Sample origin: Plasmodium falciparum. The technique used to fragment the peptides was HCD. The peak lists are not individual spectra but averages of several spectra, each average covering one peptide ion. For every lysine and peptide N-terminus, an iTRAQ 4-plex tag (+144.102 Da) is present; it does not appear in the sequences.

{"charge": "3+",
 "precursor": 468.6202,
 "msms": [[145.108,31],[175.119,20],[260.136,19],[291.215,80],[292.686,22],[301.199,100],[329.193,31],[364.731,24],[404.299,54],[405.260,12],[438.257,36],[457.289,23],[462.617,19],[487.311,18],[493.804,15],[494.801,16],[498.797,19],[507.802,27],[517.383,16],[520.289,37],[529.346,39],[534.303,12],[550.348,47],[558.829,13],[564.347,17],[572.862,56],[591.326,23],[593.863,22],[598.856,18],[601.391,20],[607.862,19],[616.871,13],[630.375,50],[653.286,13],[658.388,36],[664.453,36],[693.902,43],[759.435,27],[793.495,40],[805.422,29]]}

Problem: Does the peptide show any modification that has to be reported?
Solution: The answer is no.

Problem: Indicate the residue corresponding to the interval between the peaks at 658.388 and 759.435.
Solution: Observed difference: 101.047. Matching residue: threonine (T). Residue mass: 101.048.

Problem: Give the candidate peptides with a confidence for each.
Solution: DKLTELQLR
Confidence in the match: firm

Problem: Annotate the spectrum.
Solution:
145.108 → tag ion
175.119 → y1
260.136 → b1
364.731 → b4-H2O²⁺
438.257 → b5²⁺
462.617 → precursor-H2O³⁺
494.801 → b6²⁺
529.346 → y4
558.829 → b7²⁺
564.347 → y8-NH3²⁺
572.862 → y8²⁺
658.388 → y5
759.435 → y6